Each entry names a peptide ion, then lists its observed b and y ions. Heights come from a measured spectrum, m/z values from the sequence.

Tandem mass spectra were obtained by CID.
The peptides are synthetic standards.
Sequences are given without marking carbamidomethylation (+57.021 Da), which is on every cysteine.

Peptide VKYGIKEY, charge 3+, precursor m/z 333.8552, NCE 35
182.081 18 y(1)
228.171 3 b(2)
276.655 3 y(4)^2
281.173 4 b(5)^2
311.124 4 y(2)
386.697 23 y(6)^2
409.742 15 b(7)^2
439.219 25 y(3)
448.255 2 b(4)
450.745 100 y(7)^2
552.303 3 y(4)
561.340 1 b(5)
609.324 2 y(5)

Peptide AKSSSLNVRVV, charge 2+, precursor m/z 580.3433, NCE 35
200.139 15 b(2)
217.155 2 y(2)
287.171 2 b(3)
373.256 28 y(3)
374.203 8 b(4)
437.261 2 y(8)^2
461.235 2 b(5)
472.324 39 y(4)
480.777 7 y(9)^2
521.804 48 b(10)^2
544.825 16 y(10)^2
574.320 3 b(6)
586.367 11 y(5)
688.362 6 b(7)
699.451 14 y(6)
786.483 15 y(7)
787.431 19 b(8)
873.515 26 y(8)
943.532 8 b(9)
960.547 100 y(9)
1042.600 1 b(10)

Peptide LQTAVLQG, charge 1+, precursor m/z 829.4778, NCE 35
317.182 4 y(3)
343.198 1 b(3)
414.235 5 b(4)
416.250 4 y(4)
487.287 5 y(5)
513.303 50 b(5)
588.335 18 y(6)
626.387 60 b(6)
754.446 100 b(7)

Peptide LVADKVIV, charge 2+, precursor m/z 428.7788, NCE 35
213.160 37 b(2)
231.170 3 y(2)
284.197 2 b(3)
330.239 2 y(3)
370.239 10 b(7)^2
372.237 11 y(7)^2
399.224 1 b(4)
527.319 4 b(5)
573.361 5 y(5)
626.387 7 b(6)
644.398 100 y(6)
739.471 22 b(7)
743.466 3 y(7)

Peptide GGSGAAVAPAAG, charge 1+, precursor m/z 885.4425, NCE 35
315.166 10 y(4)
386.203 28 y(5)
401.178 2 b(6)
485.272 5 y(6)
500.246 9 b(7)
556.309 2 y(7)
571.283 84 b(8)
668.336 7 b(9)
684.367 2 y(9)
739.373 61 b(10)
810.410 100 b(11)

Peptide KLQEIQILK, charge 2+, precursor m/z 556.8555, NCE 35
242.186 20 b(2)
260.197 18 y(2)
307.715 2 y(5)^2
370.245 14 b(3)
372.237 1 y(6)^2
373.281 13 y(3)
427.261 10 b(7)^2
436.266 2 y(7)^2
483.803 5 b(8)^2
492.808 5 y(8)^2
499.287 9 b(4)
501.340 19 y(4)
612.372 17 b(5)
614.424 28 y(5)
740.430 31 b(6)
743.466 44 y(6)
853.514 66 b(7)
871.525 95 y(7)
966.598 51 b(8)
984.609 100 y(8)

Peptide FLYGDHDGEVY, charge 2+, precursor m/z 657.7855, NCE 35
261.160 22 b(2)
281.150 18 y(2)
424.223 8 b(3)
453.193 1 b(8)^2
481.245 3 b(4)
517.714 15 b(9)^2
527.709 20 y(9)^2
567.249 89 b(10)^2
582.241 1 y(5)
584.251 3 y(10)^2
596.271 3 b(5)
719.299 3 y(6)
733.330 4 b(6)
834.326 4 y(7)
848.357 4 b(7)
891.348 28 y(8)
905.379 3 b(8)
1034.421 65 b(9)
1054.411 76 y(9)
1133.490 100 b(10)
1167.495 1 y(10)

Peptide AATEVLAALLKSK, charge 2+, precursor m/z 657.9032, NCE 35
234.145 16 y(2)
244.129 5 b(3)
330.226 6 y(6)^2
362.240 17 y(3)
373.172 10 b(4)
472.240 22 b(5)
475.324 27 y(4)
536.342 8 y(10)^2
541.334 1 b(11)^2
585.324 16 b(6)
586.866 73 y(11)^2
588.408 31 y(5)
622.385 8 y(12)^2
727.398 20 b(8)
730.482 82 y(7)
840.483 29 b(9)
843.566 100 y(8)
942.635 38 y(9)
953.567 18 b(10)
1071.677 11 y(10)
1081.662 1 b(11)
1168.694 7 b(12)
1172.725 7 y(11)

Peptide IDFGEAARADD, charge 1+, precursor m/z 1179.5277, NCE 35
618.284 5 y(6)
860.426 3 b(8)
931.463 1 b(9)
951.417 100 y(9)
1046.490 38 b(10)

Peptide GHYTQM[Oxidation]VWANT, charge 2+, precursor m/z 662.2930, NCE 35
195.088 3 b(2)
234.108 13 y(2)
305.146 9 y(3)
358.151 4 b(3)
459.199 4 b(4)
491.225 32 y(4)
510.224 15 b(8)^2
545.742 21 b(9)^2
587.257 8 b(5)
590.293 6 y(5)
602.764 100 b(10)^2
734.293 12 b(6)
737.329 4 y(6)
833.361 72 b(7)
865.387 3 y(7)
1019.440 59 b(8)
1090.477 49 b(9)

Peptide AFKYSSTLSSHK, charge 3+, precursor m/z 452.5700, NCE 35
147.113 4 y(1)
219.113 17 b(2)
229.622 9 y(4)^2
284.172 11 y(2)
286.164 28 y(5)^2
336.687 15 y(6)^2
347.208 7 b(3)
371.204 28 y(3)
380.203 20 y(7)^2
393.195 7 b(7)^2
423.719 13 y(8)^2
458.236 63 y(4)
493.253 4 b(9)^2
505.251 46 y(9)^2
510.271 7 b(4)
569.299 100 y(10)^2
571.320 70 y(5)
597.303 11 b(5)
605.299 15 b(11)^2
642.833 17 y(11)^2
672.367 13 y(6)
684.335 11 b(6)
759.400 2 y(7)
785.383 39 b(7)
898.467 2 b(8)
1009.495 2 y(9)